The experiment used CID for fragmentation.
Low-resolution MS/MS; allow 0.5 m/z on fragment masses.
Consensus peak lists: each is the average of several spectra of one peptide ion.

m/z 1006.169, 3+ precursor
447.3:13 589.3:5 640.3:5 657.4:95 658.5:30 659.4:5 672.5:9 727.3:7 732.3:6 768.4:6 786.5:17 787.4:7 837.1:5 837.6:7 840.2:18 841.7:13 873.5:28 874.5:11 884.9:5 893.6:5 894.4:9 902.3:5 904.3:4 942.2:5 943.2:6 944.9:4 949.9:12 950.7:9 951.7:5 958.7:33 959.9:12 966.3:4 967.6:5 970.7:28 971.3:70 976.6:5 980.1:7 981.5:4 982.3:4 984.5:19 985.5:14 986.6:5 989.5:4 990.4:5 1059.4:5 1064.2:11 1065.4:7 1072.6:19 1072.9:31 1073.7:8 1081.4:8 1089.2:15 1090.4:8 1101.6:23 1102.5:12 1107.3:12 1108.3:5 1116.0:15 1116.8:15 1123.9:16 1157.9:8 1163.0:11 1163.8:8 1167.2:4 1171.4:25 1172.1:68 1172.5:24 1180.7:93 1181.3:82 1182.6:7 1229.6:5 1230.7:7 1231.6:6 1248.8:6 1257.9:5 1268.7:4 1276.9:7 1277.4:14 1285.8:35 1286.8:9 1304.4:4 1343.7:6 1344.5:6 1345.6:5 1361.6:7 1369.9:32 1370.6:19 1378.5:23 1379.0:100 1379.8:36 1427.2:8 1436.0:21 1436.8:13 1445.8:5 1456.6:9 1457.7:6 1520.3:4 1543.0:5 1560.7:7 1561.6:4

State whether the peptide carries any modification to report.
No modifications to list.

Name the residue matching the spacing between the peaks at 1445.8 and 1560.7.
Difference 114.9, in line with aspartate (D) (residue mass 115.0).

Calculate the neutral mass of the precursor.
The calculation (m/z − 1.00728) × 3 returns 3015.485 Da.

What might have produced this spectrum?
LYLISHIPGADYIDTNEVESEPLWNK (0.99)

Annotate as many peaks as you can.
447.3 = y3, 657.4 = y5, 786.5 = y6, 873.5 = y7, 1101.6 = y9, 1230.7 = y10, 1445.8 = y12, 1560.7 = y13, 1089.2 = y19++, 1343.7 = b12, 672.5 = b12++, 837.1 = b15++, 894.4 = b16++, 958.7 = b17++, 1072.9 = b19++, 1116.0 = b20++, 1285.8 = b23++, 1379.0 = b24++, 1436.0 = b25++, 768.4 = y6-H2O, 984.5 = y8-H2O, 1107.3 = b20-H2O++, 1369.9 = b24-H2O++, 1180.7 = b11 or b21++, 658.5 = y5 iso1, 787.4 = y6 iso1, 874.5 = y7 iso1, 1102.5 = y9 iso1, 1231.6 = y10 iso1, 1344.5 = b12 iso1, 1561.6 = y13 iso1

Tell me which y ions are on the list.
y3, y5, y6, y7, y9, y10, y12, y13 and y19.

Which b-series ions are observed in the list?
b12, b15, b16, b17, b19, b20, b23, b24 and b25.